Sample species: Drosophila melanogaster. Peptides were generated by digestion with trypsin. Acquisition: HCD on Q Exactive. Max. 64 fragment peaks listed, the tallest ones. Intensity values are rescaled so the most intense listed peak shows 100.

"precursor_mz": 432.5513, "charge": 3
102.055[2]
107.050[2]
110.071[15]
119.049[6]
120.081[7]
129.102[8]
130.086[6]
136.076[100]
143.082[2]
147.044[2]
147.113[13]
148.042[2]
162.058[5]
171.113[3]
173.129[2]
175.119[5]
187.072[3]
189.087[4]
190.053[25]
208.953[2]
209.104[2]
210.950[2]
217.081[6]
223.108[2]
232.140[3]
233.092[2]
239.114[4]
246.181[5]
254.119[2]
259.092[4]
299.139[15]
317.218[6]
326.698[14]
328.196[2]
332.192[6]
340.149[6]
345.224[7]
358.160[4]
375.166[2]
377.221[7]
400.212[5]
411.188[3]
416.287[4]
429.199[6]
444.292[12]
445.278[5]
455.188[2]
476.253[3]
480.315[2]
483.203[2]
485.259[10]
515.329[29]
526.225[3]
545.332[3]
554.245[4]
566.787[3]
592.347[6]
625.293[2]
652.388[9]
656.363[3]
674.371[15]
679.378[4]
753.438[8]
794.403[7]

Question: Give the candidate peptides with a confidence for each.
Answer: YYSETHAVLGR (prob. 0.99)

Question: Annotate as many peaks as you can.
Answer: 136.076 is Imm-Y, 515.329 is y5, 110.071 is Imm-H, 299.139 is a2, 326.698 is y6 2+, 444.292 is y4, 485.259 is y9 2+, 652.388 is y6, 753.438 is y7, 377.221 is y7 2+, 345.224 is y3, 217.081 is int(SE), 175.119 is y1, 239.114 is int(TH), 189.087 is int(SE-CO), 232.140 is y2, 476.253 is y9-H2O 2+, 171.113 is int(AV), 566.787 is y10 2+, 209.104 is int(HA), 328.196 is y3-NH3, 102.055 is Imm-E, 455.188 is int(SETH)

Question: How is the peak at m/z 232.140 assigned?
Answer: m/z 232.140 = y2; the last 2 residues (GR), charge 1+.

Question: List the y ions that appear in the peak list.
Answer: y1, y2, y3, y4, y5, y6, y7, y9 and y10.

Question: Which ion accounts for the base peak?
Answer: m/z: 136.076 | Ion: Imm-Y | Description: the immonium ion of tyrosine

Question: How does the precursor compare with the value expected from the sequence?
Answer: Calc. m/z 432.5508, error +1.1 ppm.